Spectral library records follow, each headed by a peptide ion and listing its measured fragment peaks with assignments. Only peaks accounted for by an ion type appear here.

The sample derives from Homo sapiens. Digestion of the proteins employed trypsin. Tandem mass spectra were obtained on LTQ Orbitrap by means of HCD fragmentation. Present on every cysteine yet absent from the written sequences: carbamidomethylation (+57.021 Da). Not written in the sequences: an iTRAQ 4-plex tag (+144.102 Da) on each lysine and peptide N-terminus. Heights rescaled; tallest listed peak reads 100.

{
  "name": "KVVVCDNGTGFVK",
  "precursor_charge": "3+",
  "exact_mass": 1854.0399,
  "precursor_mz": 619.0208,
  "ions": [[120.081,25,"imm F"],[145.108,35,"intact tag"],[209.156,7,"b1 2+"],[274.188,6,"y1-NH3"],[291.214,100,"y1"],[308.225,14,"b3 2+"],[357.759,7,"b4 2+"],[390.283,38,"y2"],[417.306,6,"b1"],[495.287,28,"b6 2+"],[516.376,7,"b2"],[537.352,9,"y3"],[552.311,9,"b7 2+"],[594.373,32,"y4"],[615.441,18,"b3"],[695.420,7,"y5"],[714.513,12,"b4"]]
}
Reliability: 99%

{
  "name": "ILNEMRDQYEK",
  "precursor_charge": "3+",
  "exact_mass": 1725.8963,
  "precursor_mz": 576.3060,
  "ions": [[136.076,19,"imm Y"],[145.109,46,"intact tag"],[291.215,100,"y1"],[402.247,32,"y2-H2O"],[420.259,19,"y2"],[485.322,15,"b3"],[508.769,12,"b7 2+"],[557.278,45,"y7 2+"],[570.635,9,"precursor-NH3 3+"],[572.800,7,"b8 2+"],[583.323,12,"y3"],[614.364,29,"b4"],[678.819,23,"y9 2+"],[694.355,12,"y4-NH3"],[711.378,10,"y4"],[735.362,59,"y10 2+"]]
}
Reliability: 99%

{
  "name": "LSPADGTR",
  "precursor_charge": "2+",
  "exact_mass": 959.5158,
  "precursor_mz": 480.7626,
  "ions": [[141.102,6,"PA-CO internal"],[145.108,26,"intact tag"],[158.092,20,"y1-NH3"],[169.097,4,"PA internal"],[175.119,42,"y1"],[230.198,5,"a1"],[258.193,7,"b1"],[284.124,4,"PAD internal"],[315.178,6,"y3-H2O"],[316.161,5,"y3-NH3"],[333.188,100,"y3"],[345.225,11,"b2"],[448.216,7,"y4"],[471.759,15,"precursor-H2O 2+"],[485.320,4,"a4"],[513.315,8,"b4"],[519.253,7,"y5"],[599.279,4,"y6-NH3"],[610.333,5,"b5-H2O"],[616.305,54,"y6"],[628.342,39,"b5"],[685.325,4,"y7-H2O"],[703.337,76,"y7"]]
}
Reliability: 99%

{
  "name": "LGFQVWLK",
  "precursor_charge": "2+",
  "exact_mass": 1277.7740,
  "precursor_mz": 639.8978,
  "ions": [[120.081,24,"imm F"],[159.092,7,"imm W"],[230.198,4,"a1"],[258.195,8,"b1"],[274.189,3,"y1-NH3"],[291.217,100,"y1"],[315.215,4,"b2"],[404.301,71,"y2"],[434.291,34,"a3"],[462.286,24,"b3"],[562.349,4,"a4"],[573.354,3,"y3-NH3"],[590.343,35,"b4"],[590.382,32,"y3"],[630.891,4,"precursor-H2O 2+"],[631.387,9,"precursor-NH3 2+"],[661.417,6,"a5"],[689.410,16,"b5"],[689.454,11,"y4"],[800.481,4,"y5-NH3"],[817.506,5,"y5"],[875.492,4,"b6"],[1021.595,4,"y7"]]
}
Reliability: 99%

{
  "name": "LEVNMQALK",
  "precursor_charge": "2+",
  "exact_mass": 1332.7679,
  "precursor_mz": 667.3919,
  "ions": [[230.201,9,"a1"],[258.195,9,"b1"],[274.191,5,"y1-NH3"],[291.218,100,"y1"],[359.244,9,"a2"],[387.239,27,"b2"],[404.301,52,"y2"],[458.311,15,"a3"],[475.339,51,"y3"],[486.307,27,"b3"],[585.387,6,"y4-H2O"],[586.371,14,"y4-NH3"],[600.350,30,"b4"],[603.399,12,"y4"],[731.386,6,"b5"],[734.442,11,"y5"],[848.483,9,"y6"]]
}
Reliability: 99%

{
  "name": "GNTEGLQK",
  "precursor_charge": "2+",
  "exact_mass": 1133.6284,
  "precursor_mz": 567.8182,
  "ions": [[145.108,28,"intact tag"],[174.135,10,"a1"],[202.130,13,"b1"],[288.178,6,"a2"],[291.214,100,"y1"],[316.173,9,"b2"],[389.226,8,"a3"],[399.210,23,"b3-H2O"],[401.262,20,"y2-H2O"],[402.246,39,"y2-NH3"],[417.219,8,"b3"],[419.273,10,"y2"],[518.269,6,"a4"],[528.253,6,"b4-H2O"],[532.358,8,"y3"],[546.263,17,"b4"],[558.819,17,"precursor-H2O 2+"],[559.310,26,"precursor-NH3 2+"],[589.378,49,"y4"],[603.285,17,"b5"],[716.369,10,"b6"],[718.422,11,"y5"],[844.429,5,"b7"]]
}
Reliability: 99%